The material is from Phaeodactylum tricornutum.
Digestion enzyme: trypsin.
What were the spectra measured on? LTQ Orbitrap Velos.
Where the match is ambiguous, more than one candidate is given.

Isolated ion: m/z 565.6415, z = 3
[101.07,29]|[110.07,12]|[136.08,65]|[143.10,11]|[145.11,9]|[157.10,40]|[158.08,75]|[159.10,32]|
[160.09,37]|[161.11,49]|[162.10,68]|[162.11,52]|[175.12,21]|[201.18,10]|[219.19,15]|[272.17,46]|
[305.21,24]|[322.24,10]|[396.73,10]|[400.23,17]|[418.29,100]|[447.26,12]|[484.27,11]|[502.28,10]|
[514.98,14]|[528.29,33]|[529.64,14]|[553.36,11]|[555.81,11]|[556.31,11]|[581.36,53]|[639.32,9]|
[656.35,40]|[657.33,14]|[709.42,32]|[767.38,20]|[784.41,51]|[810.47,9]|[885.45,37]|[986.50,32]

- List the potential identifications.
  [+304.2054]-LYQTTQQQQPR (99%)

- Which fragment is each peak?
  101.07 = immonium Q; 136.08 = immonium Y; 175.12 = y1; 272.17 = y2; 400.23 = y3; 418.29 = b1; 528.29 = y4; 553.36 = a2; 581.36 = b2; 656.35 = y5; 709.42 = b3; 767.38 = y6-NH3; 784.41 = y6; 810.47 = b4; 885.45 = y7; 986.50 = y8

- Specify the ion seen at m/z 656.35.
  m/z 656.35 is y5: the last 5 residues (QQQPR), charge 1+.